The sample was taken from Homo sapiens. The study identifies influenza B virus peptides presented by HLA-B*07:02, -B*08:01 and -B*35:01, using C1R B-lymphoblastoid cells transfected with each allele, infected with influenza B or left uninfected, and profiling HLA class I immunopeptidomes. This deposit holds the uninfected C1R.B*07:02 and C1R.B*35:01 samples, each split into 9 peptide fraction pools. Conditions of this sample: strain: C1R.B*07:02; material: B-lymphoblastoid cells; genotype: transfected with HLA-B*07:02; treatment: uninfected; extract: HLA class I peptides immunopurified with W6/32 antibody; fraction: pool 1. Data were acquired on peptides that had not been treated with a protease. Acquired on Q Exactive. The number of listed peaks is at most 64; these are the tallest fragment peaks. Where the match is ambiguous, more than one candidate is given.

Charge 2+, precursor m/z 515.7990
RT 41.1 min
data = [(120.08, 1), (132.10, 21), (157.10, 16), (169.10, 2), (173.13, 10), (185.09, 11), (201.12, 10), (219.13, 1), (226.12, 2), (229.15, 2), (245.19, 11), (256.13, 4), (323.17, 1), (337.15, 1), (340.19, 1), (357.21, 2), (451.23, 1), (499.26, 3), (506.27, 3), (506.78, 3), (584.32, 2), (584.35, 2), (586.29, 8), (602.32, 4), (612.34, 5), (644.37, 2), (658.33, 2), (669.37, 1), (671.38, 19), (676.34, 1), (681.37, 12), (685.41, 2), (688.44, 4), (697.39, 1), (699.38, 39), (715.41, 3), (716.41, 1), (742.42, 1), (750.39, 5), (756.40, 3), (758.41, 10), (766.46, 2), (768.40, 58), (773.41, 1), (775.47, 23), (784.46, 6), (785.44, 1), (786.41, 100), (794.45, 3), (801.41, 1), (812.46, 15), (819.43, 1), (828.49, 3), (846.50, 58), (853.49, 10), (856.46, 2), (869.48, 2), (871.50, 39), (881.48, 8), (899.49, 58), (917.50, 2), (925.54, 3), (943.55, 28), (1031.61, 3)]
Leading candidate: SPASRSISLL
Posterior probability: 0.99
PTMs: none; Error: +1.5 ppm; Explained intensity: 85%; Bonds covered: 9 of 9; From protein: CD70 antigen (CD70, P32970); Protein positions: 134-143; Protein's organism: Homo sapiens; Precursor neutral mass: 1029.583 Da; Order not fixed by the main ion series: none
Annotated peaks: [(132.10, "y1"), (245.19, "y2"), (688.44, "y6"), (775.47, "y7"), (846.50, "y8"), (943.55, "y9"), (185.09, "b2"), (256.13, "b3"), (499.26, "b5"), (586.29, "b6"), (699.38, "b7"), (786.41, "b8"), (899.49, "b9"), (828.49, "y8-18"), (925.54, "y9-18"), (681.37, "b7-18"), (768.40, "b8-18"), (881.48, "b9-18"), (157.10, "a2"), (671.38, "a7"), (758.41, "a8"), (871.50, "a9"), (169.10, "internal PA"), (173.13, "internal SI-28"), (201.12, "internal SI"), (612.34, "internal PASRSI")]